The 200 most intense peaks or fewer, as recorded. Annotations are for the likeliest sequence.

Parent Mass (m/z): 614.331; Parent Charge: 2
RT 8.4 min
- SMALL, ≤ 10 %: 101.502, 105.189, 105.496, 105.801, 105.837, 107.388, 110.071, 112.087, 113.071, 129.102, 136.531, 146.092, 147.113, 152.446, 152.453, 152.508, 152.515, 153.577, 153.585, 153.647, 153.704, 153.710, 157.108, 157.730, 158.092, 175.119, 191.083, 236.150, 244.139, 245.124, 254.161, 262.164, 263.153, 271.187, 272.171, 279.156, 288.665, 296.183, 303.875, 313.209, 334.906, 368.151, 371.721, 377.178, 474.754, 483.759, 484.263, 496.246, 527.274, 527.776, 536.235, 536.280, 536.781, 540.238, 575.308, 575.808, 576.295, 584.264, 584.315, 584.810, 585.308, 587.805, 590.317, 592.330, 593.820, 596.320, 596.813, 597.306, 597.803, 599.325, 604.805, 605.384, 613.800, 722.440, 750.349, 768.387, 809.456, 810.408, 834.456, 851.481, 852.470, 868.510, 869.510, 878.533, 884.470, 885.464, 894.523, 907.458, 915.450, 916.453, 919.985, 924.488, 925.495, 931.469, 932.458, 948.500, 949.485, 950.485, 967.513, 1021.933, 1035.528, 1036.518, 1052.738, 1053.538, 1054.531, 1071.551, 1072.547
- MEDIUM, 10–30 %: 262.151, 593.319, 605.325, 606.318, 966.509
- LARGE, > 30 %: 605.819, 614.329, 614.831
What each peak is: 112.09 imm R-NH3, 157.11 y1-H2O+, 158.09 y1-NH3+, 175.12 y1+, 244.14 y2-H2O+, 245.12 y2-NH3+, 254.16 RP internal, 262.15 y2+, 263.15 y2+ 13C, 296.18 b2-NH3+, 313.21 b2+, 377.18 y3+, 474.75 b9-H2O++, 483.76 b9++, 484.26 b9++ 13C, 527.27 b10++, 527.78 b10++ 13C, 536.28 y10++, 536.78 y10++ 13C, 592.33 b6-NH3+, 605.33 precursor-H2O++, 605.82 precursor-NH3++, 606.32 precursor-NH3++ 13C, 614.33 precursor++, 614.83 precursor++ 13C, 722.44 b7+, 834.46 b8-NH3+, 851.48 b8+, 915.45 y9+, 916.45 y9+ 13C, 948.50 b9-H2O+, 949.49 b9-NH3+, 950.49 b9-NH3+ 13C, 966.51 b9+, 967.51 b9+ 13C, 1035.53 b10-H2O+, 1036.52 b10-NH3+, 1053.54 b10+, 1054.53 y10-NH3+, 1071.55 y10+, 1072.55 y10+ 13C
Proposed sequence: RRPGAALEDSR [confident, 99%]
Mods: none
Molecular formula: C49H86N20O17
Theoretical neutral mass: 1226.6480 Da
Matched intensity: 83%
Bonds covered: 6 of 10
From protein: Rab GTPase-binding effector protein 2 (RABEP2, Q9H5N1)
Location: 16-26
Precursor neutral mass: 1226.647 Da

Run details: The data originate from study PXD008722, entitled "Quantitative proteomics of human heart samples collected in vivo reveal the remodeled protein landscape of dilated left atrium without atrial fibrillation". The sample analysed here came from Homo sapiens. The sample: material: right atrium biopsy; clinical group: mitral valve regurgitation; fraction: 1. Protease for the digest: trypsin. Fragment spectra were generated by HCD and measured on Q Exactive.